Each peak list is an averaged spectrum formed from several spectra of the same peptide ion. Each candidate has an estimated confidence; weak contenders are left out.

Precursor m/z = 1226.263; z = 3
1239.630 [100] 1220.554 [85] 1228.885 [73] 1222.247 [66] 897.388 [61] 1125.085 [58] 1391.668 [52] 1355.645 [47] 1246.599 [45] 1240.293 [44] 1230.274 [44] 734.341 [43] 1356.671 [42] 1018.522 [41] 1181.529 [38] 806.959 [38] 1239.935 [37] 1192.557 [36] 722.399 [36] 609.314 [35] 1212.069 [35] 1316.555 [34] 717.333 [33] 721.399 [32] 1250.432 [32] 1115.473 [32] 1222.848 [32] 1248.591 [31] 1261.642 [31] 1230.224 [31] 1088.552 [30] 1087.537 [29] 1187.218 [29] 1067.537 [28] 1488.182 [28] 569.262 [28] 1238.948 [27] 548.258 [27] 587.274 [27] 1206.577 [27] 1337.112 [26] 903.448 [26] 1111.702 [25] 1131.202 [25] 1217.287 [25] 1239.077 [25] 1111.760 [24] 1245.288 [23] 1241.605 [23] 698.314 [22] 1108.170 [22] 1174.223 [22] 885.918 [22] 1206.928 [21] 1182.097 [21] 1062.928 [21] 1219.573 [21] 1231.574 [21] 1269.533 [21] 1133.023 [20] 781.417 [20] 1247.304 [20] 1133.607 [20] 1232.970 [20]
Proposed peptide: VWAETFYAM(+15.99)AENNVM(+15.99)FEGILLKPSMVTPGAEAK, probability 90%
Elemental formula: C166H254N38O50S3
Calculated monoisotopic mass: 3675.7663 Da
Peak annotations:
569.262  b5-H2O
587.274  b5
721.399  y14^2+
734.341  b6
903.448  y9
1087.537  y11
1088.552  y11 isotope
1115.473  b9
1131.202  y31^3+

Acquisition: The sample analysed here came from Zea mays. Peptide fragmentation: CID.